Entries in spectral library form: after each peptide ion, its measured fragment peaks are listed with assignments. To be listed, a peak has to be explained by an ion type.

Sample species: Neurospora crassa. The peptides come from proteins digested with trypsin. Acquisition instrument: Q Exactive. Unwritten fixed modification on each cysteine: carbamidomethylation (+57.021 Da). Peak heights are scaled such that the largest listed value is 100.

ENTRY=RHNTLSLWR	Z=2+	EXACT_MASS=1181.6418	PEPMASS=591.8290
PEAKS
110.072, int 50 = H immonium; 112.088, int 20 = R-NH3 immonium; 157.109, int 31 = y1-H2O; 158.093, int 19 = y1-NH3; 159.092, int 67 = W immonium; 175.120, int 100 = y1
277.142, int 20 = b2-NH3; 344.172, int 24 = y2-NH3; 561.312, int 14 = y4; 583.318, int 58 = precursor-NH3++; 691.362, int 21 = b6-H2O; 692.346, int 16 = b6-NH3
709.374, int 15 = b6; 775.443, int 11 = y6; 794.465, int 31 = a7; 822.457, int 26 = b7; 889.490, int 38 = y7; 980.546, int 18 = a8
1008.534, int 11 = b8; 1026.550, int 31 = y8
$$$$
Confidence: high